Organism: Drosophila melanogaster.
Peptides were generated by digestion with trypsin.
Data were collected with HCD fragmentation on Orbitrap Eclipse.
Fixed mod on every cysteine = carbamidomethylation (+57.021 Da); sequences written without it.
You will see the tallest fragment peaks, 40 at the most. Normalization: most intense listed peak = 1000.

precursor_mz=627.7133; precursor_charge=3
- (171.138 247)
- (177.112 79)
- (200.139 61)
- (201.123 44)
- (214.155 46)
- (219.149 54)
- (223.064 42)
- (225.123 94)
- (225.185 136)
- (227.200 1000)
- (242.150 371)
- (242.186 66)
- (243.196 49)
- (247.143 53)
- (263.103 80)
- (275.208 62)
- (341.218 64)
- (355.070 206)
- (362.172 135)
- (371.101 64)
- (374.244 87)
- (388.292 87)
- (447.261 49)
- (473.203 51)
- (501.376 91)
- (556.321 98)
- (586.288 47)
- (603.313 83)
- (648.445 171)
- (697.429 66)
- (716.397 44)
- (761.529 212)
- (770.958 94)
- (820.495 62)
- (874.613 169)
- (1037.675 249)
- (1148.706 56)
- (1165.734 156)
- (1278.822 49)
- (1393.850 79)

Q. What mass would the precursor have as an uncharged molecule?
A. The value is 1880.118 Da, the product of (m/z − 1.00728) and 3.

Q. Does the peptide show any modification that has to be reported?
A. No, nothing to report.

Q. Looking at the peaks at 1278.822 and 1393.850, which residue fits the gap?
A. With a residue mass of 115.027, aspartate (D) matches the gap of 115.028.

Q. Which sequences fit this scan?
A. IQVFDIQYLLFILKK (almost certain)

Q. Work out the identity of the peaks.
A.
  242.15 b2
  1037.68 y8
  761.53 y6
  648.45 y5
  874.61 y7
  1165.73 y9
  362.17 int. VFD
  770.96 y12++
  225.12 b2-NH3
  501.38 y4
  388.29 y3
  374.24 int. LLF
  603.31 b5
  263.10 int. FD
  1393.85 y11
  697.43 y11++
  242.19 int. LK
  341.22 b3
  275.21 y2
  820.50 y13++
  1148.71 y9-NH3
  219.15 int. VF-CO
  247.14 int. VF
  1278.82 y10
  586.29 b5-NH3
  214.16 a2
  716.40 b6

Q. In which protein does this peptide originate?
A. Protein maelstrom (mael, Q9VNS0), residues 239 to 253; number of other genes with the same peptide: 1.